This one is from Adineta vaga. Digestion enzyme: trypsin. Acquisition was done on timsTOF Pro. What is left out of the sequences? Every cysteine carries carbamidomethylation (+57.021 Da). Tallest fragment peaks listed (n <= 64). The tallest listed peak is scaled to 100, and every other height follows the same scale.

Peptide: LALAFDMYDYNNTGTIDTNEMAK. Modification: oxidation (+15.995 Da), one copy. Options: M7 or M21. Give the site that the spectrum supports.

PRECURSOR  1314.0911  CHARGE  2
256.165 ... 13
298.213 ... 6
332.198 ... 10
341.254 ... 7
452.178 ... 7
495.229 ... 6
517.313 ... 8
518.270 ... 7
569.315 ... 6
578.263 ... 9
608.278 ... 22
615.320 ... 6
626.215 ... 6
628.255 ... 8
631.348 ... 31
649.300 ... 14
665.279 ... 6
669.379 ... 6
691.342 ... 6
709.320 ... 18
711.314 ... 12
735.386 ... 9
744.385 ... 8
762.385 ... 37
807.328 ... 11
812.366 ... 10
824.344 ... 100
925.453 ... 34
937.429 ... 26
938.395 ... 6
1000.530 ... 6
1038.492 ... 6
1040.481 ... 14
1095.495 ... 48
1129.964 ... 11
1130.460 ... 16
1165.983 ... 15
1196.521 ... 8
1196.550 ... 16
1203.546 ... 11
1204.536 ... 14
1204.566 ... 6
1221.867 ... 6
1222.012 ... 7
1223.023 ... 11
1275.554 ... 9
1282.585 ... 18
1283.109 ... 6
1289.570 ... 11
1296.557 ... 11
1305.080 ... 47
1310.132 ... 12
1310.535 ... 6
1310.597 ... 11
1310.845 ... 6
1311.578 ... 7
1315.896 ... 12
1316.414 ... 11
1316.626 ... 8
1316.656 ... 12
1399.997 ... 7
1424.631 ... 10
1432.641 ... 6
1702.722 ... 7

b(7) at 762.385, y(7) at 824.344 and y(10) at 1095.495: consistent with M21, not with M7. M21 carries the modification: LALAFDMYDYNNTGTIDTNEM(+15.99)AK.

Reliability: 0.99
Assignments: 824.344 y(7), 1095.495 y(10), 1305.080 precursor-H2O++, 762.385 b(7), 925.453 b(8), 631.348 b(6), 937.429 y(8), 608.278 y(5), 709.320 y(6), 1130.460 y(19)++ M+1, 1196.550 y(11), 1040.481 b(9), 256.165 int. ALA, 1203.546 b(10), 807.328 y(7)-NH3, 1310.597 y(12), 1129.964 y(19)++, 1424.631 y(13), 332.198 int. LAF, 744.385 b(7)-H2O, 1222.012 y(21)++, 1702.722 y(15), 1038.492 y(9), 298.213 b(3)